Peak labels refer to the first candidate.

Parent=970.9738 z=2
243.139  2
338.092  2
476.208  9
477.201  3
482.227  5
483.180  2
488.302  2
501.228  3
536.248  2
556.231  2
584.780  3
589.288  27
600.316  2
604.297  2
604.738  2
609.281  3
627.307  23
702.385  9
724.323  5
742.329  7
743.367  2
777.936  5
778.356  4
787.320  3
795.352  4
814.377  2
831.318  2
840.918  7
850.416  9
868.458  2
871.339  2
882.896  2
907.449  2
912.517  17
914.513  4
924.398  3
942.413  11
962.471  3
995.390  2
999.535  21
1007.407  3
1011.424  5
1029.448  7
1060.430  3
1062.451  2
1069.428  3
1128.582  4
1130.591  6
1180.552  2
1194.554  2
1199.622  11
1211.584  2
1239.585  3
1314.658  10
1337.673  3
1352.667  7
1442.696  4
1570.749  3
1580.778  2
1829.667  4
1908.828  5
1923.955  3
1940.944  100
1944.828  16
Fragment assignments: y4 (476.208); y5 +I (589.288); y6 +I (702.385); y8 +PL (912.517); y9 +S (999.535); y10 +E (1128.582); y11 +A (1199.622); y11 2+ (600.316); y12 +D (1314.658); y13 +Q (1442.696); y14 +Q (1570.749); b5 (627.307); b6 +D (742.329); b8 +AE (942.413); b9 +S (1029.448); b11 +PL (1239.585); b12 +I (1352.667); b14 +ID (1580.778); y15-H2O 2+ (840.918); b4-NH3 (482.227); b6-H2O (724.323); b7-H2O (795.352); b8-H2O (924.398); b9-H2O (1011.424); a11 (1211.584); precursor-NH3 2+ (962.471); precursor (1940.944)
Top candidate: ELQQQDAESPLIIDEGR, secure, 99%
Molecular formula: C81H133N23O32; Monoisotopic mass: 1939.9487 Da; Mass error: -8.1 ppm; Intensity explained: 72%; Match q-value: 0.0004; Stretches of unproven order: E1-Q3, P10-L11, E15-R17

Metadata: Enzyme used for proteolysis: trypsin. For these measurements the instrument was timsTOF Pro.